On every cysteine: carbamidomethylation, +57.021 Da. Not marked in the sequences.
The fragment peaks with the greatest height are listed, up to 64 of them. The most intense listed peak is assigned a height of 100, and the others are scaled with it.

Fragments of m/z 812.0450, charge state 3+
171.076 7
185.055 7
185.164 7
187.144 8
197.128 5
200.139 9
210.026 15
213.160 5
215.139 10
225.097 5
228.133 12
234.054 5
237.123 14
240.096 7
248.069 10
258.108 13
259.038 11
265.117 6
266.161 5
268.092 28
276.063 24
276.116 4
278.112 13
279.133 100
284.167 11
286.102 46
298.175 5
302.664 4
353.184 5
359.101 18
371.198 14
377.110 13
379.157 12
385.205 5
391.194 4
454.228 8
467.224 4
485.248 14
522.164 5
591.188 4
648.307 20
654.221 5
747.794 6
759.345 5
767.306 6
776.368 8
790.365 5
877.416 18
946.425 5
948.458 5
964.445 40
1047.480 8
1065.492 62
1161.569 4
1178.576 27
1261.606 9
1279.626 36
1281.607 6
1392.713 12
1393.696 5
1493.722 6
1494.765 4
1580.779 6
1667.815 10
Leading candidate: DCTYNLSSTLTLTSTQYNSHK (99%)
PTMs: only the fixed ones
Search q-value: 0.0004
Termini: one end was not made by the enzyme
Ions assigned: 1065.492 is y9, 964.445 is y8, 1279.626 is y11, 1178.576 is y10, 276.063 is b2, 648.307 is y5, 877.416 is y7, 359.101 is b3-H2O, 371.198 is y3, 485.248 is y4, 237.123 is internal-TY-CO, 258.108 is internal-SST-H2O, 278.112 is internal-YN, 377.110 is b3, 228.133 is internal-NL, 379.157 is internal-TYN, 1392.713 is y12, 284.167 is y2, 1667.815 is y15, 248.069 is a2, 215.139 is internal-TL, 200.139 is internal-NL-CO, 1261.606 is y11-H2O, 187.144 is internal-TL-CO, 1047.480 is y9-H2O, 776.368 is y6, 767.306 is b6, 265.117 is internal-TY, 1580.779 is y14, 946.425 is y8-H2O, 225.097 is internal-SH, 522.164 is b4-H2O, 759.345 is y6-NH3, 654.221 is b5, 197.128 is internal-TL-H2O, 266.161 is y2-H2O, 391.194 is internal-YNL, 276.116 is internal-SST, 1161.569 is y10-NH3

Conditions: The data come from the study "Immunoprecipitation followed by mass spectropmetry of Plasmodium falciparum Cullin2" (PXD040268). Taxon: Plasmodium falciparum 3D7. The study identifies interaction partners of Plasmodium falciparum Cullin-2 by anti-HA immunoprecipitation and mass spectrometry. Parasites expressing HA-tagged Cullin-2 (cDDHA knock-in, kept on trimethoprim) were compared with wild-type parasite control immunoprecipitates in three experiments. Sample details: material: asexual blood-stage parasites (saponin-isolated); extract: anti-HA immunoprecipitate. Proteins were proteolysed with trypsin. How were the spectra acquired? On Q Exactive HF, using HCD.